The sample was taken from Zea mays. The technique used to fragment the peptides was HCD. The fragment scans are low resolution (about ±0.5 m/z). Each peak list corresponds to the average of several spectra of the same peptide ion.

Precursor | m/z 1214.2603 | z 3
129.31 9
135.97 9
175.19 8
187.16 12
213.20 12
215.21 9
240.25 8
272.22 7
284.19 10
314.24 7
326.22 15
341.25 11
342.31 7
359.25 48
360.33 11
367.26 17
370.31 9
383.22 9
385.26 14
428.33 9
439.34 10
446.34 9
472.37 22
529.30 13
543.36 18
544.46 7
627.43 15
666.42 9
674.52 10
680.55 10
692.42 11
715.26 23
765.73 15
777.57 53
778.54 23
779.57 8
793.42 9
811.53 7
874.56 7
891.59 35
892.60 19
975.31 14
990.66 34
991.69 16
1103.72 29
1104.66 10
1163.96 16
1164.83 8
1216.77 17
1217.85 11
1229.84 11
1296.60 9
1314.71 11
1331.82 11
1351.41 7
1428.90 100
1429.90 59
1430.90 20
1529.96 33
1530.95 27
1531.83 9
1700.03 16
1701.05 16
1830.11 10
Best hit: GTVGMTYTQEDMPWTIEGITPDIIVN[Deamidated]PHAIPSR 60%; GTVGMTYTQ[Deamidated]EDMPWTIEGITPDIIVNPHAIPSR 35%
Identified fragments (first sequence): 175.19 [y(1)]; 359.25 [y(3)]; 472.37 [y(4)]; 543.36 [y(5)]; 272.22 [y(5)^2]; 680.55 [y(6)]; 777.57 [y(7)]; 892.60 [y(8)]; 991.69 [y(9)]; 1217.85 [y(11)]; 1429.90 [y(13)]; 1530.95 [y(14)]; 1830.11 [y(17)]; 1229.84 [y(22)^2]; 446.34 [b(5)]; 811.53 [b(8)]; 1314.71 [b(12)]; 874.56 [y(8)-H2O]; 240.25 [b(3)-H2O]; 428.33 [b(5)-H2O]; 529.30 [b(6)-H2O]; 692.42 [b(7)-H2O]; 793.42 [b(8)-H2O]; 1296.60 [b(12)-H2O]; 990.66 [b(18)-H2O^2]; 360.33 [y(3) isotope]; 544.46 [y(5) isotope]; 778.54 [y(7) isotope]; 1430.90 [y(13) isotope]; 1531.83 [y(14) isotope]